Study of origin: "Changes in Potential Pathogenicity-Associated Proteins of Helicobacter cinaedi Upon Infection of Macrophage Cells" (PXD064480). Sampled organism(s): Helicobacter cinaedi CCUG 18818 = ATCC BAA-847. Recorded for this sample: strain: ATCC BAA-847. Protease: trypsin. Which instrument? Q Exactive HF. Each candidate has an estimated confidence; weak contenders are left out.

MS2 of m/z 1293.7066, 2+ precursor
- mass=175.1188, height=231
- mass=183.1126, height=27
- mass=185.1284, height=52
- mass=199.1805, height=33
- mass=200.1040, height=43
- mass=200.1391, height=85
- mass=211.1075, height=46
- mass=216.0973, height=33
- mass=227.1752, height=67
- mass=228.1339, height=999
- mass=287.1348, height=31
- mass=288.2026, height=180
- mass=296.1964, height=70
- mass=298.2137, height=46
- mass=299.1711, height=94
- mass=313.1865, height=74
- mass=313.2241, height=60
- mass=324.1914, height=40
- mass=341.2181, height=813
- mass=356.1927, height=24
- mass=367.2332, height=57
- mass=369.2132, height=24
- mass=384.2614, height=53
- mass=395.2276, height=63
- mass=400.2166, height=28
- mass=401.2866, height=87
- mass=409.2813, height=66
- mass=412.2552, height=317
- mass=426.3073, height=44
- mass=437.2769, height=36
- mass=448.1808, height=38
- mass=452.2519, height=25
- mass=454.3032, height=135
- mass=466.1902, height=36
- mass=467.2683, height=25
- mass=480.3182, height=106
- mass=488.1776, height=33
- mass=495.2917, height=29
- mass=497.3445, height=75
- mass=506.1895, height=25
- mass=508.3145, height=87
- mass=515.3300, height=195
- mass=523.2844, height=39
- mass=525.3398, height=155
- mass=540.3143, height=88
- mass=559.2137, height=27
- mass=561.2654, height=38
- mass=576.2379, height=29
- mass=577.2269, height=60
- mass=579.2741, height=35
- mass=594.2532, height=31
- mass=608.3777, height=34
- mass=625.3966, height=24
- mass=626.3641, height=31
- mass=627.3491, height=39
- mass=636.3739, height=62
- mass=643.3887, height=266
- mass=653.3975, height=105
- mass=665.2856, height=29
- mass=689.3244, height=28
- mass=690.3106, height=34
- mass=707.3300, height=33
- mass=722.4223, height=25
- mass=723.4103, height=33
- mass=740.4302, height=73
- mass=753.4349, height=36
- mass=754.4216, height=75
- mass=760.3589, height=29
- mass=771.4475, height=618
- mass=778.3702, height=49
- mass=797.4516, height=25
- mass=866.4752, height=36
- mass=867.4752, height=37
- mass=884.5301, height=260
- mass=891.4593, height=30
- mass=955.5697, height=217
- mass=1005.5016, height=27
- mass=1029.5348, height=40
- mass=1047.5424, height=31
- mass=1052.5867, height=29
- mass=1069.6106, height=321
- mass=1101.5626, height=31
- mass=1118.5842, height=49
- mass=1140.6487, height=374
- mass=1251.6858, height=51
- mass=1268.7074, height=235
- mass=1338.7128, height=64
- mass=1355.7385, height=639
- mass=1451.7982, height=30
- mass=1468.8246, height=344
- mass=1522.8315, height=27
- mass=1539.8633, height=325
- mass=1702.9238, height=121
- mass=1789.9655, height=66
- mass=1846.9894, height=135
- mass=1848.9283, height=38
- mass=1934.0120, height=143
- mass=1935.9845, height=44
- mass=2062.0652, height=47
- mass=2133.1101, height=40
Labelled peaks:
- 175.12: y1
- 185.13: int. LA
- 199.18: int. IL-CO
- 200.10: int. AQ
- 200.14: a2
- 211.11: b2-NH3
- 216.10: int. QS
- 227.18: int. IL
- 228.13: b2
- 287.13: int. AQS
- 288.20: y2
- 298.21: int. ILA
- 299.17: int. NAI
- 313.19: int. LAQ
- 313.22: a3
- 324.19: b3-NH3
- 341.22: b3
- 356.19: int. QNI
- 384.26: y3-NH3
- 400.22: int. LAQS
- 401.29: y3
- 412.26: int. NILA
- 426.31: a4
- 437.28: b4-NH3
- 454.30: b4
- 497.34: a5
- 508.31: b5-NH3
- 515.33: y4
- 525.34: b5
- 626.36: y5-NH3
- 636.37: b6-NH3
- 643.39: y5
- 653.40: b6
- 722.42: b7-H2O
- 723.41: b7-NH3
- 740.43: b7
- 754.42: y6-NH3
- 771.45: y6
- 797.45: b8
- 866.48: b9-H2O
- 867.48: b9-H2O isotope
- 884.53: y7
- 955.57: y8
- 1029.53: b10-H2O
- 1047.54: b10
- 1052.59: y9-NH3
- 1069.61: y9
- 1101.56: b11-NH3
- 1118.58: b11
- 1140.65: y10
- 1251.69: y11-NH3
- 1268.71: y11
- 1338.71: y12-NH3
- 1355.74: y12
- 1451.80: y13-NH3
- 1468.82: y13
- 1522.83: y14-NH3
- 1539.86: y14
- 1702.92: y15
- 1789.97: y16
- 1846.99: y17
- 1934.01: y18
- 2062.07: y19
- 2133.11: y20
Top candidate: LNILAQSGSYALSQANAIQQNILR - 0.99
Chemical formula: C112H188N34O36
Calculated mass: 2585.3925 Da
Precursor error: +2.4 ppm
Intensity explained: 86%
Bond coverage: 22 of 23
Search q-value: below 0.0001
Protein match: Flagellin (flaA_1, A0AAI8MLL7)
Order not shown by the fragments: L1-N2